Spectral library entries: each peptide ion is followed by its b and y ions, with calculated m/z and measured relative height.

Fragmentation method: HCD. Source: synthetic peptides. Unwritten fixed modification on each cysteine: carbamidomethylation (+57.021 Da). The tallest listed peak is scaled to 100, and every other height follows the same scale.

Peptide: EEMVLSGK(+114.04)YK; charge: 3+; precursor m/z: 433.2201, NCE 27
147.113 20 y1
259.092 13 b2
276.661 7 y3(2+)
305.171 3 y4(2+)
310.176 33 y2
348.687 16 y5(2+)
390.133 21 b3
405.229 13 y6(2+)
489.201 13 b4
520.284 9 y8(2+)
552.314 18 y3
576.274 4 b9(2+)
609.336 47 y4
696.367 100 y5
809.452 30 y6
908.520 5 y7

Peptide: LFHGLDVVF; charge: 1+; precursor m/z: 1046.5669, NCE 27
398.219 34 b3
455.240 18 b4
568.324 22 b5
683.351 53 b6
782.420 100 b7
786.414 33 y7
881.488 77 b8
933.483 3 y8

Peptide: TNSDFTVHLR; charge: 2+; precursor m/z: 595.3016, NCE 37
175.119 60 y1
216.098 87 b2
288.203 42 y2
303.130 11 b3
313.193 5 y5(2+)
386.727 12 y6(2+)
418.157 9 b4
425.262 90 y3
444.240 3 y7(2+)
487.756 7 y8(2+)
524.330 64 y4
544.778 2 y9(2+)
565.225 2 b5
625.378 100 y5
772.446 99 y6
887.473 45 y7
974.505 88 y8
1088.548 6 y9

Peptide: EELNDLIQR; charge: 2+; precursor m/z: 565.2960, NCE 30
175.119 29 y1
259.092 49 b2
303.178 61 y2
372.177 6 b3
416.262 70 y3
436.253 10 y7(2+)
529.346 48 y4
644.373 65 y5
714.330 4 b6
758.416 100 y6
871.500 71 y7

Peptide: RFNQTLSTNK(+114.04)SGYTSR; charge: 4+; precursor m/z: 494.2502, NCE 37
175.119 19 y1
262.151 14 y2
273.643 2 b4(2+)
304.177 21 b2
324.167 6 b5(2+)
363.199 30 y3
418.220 42 b3
456.730 7 y7(2+)
513.752 5 y8(2+)
526.262 16 y4
546.278 41 b4
564.276 4 y9(2+)
583.283 65 y5
607.792 5 y10(2+)
647.326 33 b5
670.315 100 y6
760.410 11 b6
912.453 19 y7
1026.496 13 y8
1127.544 3 y9
1214.576 4 y10

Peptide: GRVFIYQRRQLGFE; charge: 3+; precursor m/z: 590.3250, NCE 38
148.060 87 y1
214.130 27 b2
295.129 40 y2
313.198 7 b3
453.251 7 y7(2+)
460.267 40 b4
510.791 7 b8(2+)
573.351 53 b5
588.841 27 b9(2+)
598.812 20 y9(2+)
655.354 33 y10(2+)
728.888 100 y11(2+)
736.414 13 b6
749.394 13 y6
778.423 93 y12(2+)

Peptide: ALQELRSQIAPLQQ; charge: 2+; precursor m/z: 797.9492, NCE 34
147.076 47 y1
185.128 5 b2
275.135 20 y2
313.187 4 b3
388.219 4 y3
442.230 4 b4
463.756 6 b8(2+)
485.272 51 y4
520.298 5 b9(2+)
556.309 15 y5
711.415 9 b6
798.447 45 b7
926.505 31 b8
1039.589 28 b9
1040.585 17 y9
1110.627 100 b10
1320.763 18 b12
1410.770 5 y12
1448.822 14 b13

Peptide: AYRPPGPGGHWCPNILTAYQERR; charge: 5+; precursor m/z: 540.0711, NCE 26
166.114 7 y2(2+)
175.119 5 y1
230.635 3 y3(2+)
235.108 7 b2
308.495 2 y7(3+)
321.672 14 b6(2+)
331.220 6 y2
346.189 3 y8(3+)
391.209 13 b3
392.861 3 b11(3+)
411.714 10 y6(2+)
446.205 5 b12(3+)
454.249 4 y11(3+)
462.238 100 y7(2+)
488.262 5 b4
495.749 4 b10(2+)
516.570 5 b14(3+)
518.780 81 y8(2+)
554.265 4 b15(3+)
575.322 29 y9(2+)
588.789 4 b11(2+)
615.306 5 y14(3+)
632.344 9 y10(2+)
634.313 3 y15(3+)
642.336 23 b6
653.320 25 y16(3+)
668.804 41 b12(2+)
680.870 34 y11(2+)
685.671 23 y17(3+)
704.678 8 y18(3+)
717.330 4 b13(2+)
760.886 13 y12(2+)
769.380 4 y20(3+)
774.352 48 b14(2+)
830.894 16 b15(2+)
853.432 4 b9
853.925 10 y13(2+)

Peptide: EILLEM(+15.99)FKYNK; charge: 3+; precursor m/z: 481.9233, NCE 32
147.113 29 y1
243.134 37 b2
261.156 19 y2
356.218 5 b3
423.713 26 y6(2+)
424.219 32 y3
488.234 61 y7(2+)
544.776 100 y8(2+)
552.314 19 y4
601.318 38 y9(2+)
699.382 29 y5
846.418 29 y6
975.460 34 y7
1088.544 5 y8

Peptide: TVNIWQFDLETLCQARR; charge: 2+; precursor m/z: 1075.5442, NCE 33
175.119 30 y1
201.123 13 b2
315.166 70 b3
402.257 1 y3
428.250 39 b4
530.316 2 y4
573.806 100 y9(2+)
614.330 15 b5
631.320 7 y10(2+)
690.346 5 y5
704.854 6 y11(2+)
742.388 10 b6
768.883 8 y12(2+)
803.430 2 y6
861.923 20 y13(2+)
889.457 2 b7
904.478 16 y7
918.465 13 y14(2+)
975.486 20 y15(2+)
1004.484 11 b8
1025.020 5 y16(2+)
1033.521 4 y8
1146.605 48 y9
1261.632 7 y10
1408.700 2 y11
1536.759 2 y12

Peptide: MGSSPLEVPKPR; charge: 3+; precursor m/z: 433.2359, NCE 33
175.119 11 y1
189.069 11 b2
249.163 10 y4(2+)
272.172 14 y2
276.101 3 b3
298.698 3 y5(2+)
363.219 2 y6(2+)
400.267 5 y3
419.761 4 y7(2+)
468.287 54 y8(2+)
497.319 100 y4
511.803 11 y9(2+)
555.319 2 y10(2+)
573.270 1 b6
583.830 7 y11(2+)
596.388 32 y5
702.313 1 b7
725.430 38 y6
838.515 15 y7
935.567 18 y8

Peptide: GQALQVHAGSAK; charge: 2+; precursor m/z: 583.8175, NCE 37
147.113 12 y1
186.087 100 b2
218.150 6 y2
257.124 72 b3
285.653 1 y6(2+)
305.182 5 y3
362.203 20 y4
370.208 6 b4
399.217 2 y8(2+)
433.241 39 y5
455.759 5 y9(2+)
491.277 5 y10(2+)
498.267 1 b5
570.299 60 y6
597.336 1 b6
669.368 41 y7
734.394 2 b7
797.426 30 y8
805.432 2 b8
910.510 24 y9
981.548 27 y10

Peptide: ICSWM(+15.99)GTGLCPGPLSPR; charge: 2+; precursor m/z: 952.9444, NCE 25
175.119 5 y1
272.172 28 y2
274.122 17 b2
359.204 24 y3
361.154 10 b3
472.288 3 y4
547.233 5 b4
569.341 11 y5
626.362 8 y6
679.831 3 y13(2+)
694.269 8 b5
723.415 100 y7
772.871 10 y14(2+)
816.387 11 y15(2+)
852.338 5 b7
883.445 45 y8
896.402 8 y16(2+)
909.359 6 b8
996.530 10 y9
1022.443 9 b9
1053.551 29 y10
1154.599 12 y11
1182.474 16 b10
1211.620 50 y12
1336.548 2 b12
1358.656 23 y13
1544.735 7 y14
1546.685 5 b14
1631.767 17 y15
1633.717 6 b15

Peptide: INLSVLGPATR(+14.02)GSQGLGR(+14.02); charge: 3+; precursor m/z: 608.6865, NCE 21
228.134 28 b2
341.218 13 b3
428.250 5 b4
527.319 12 b5
564.318 26 y11(2+)
592.828 100 y12(2+)
640.403 12 b6
649.370 94 y13(2+)
697.424 3 b7
698.905 30 y14(2+)
733.410 1 b15(2+)
742.421 66 y15(2+)
798.963 49 y16(2+)
855.984 11 y17(2+)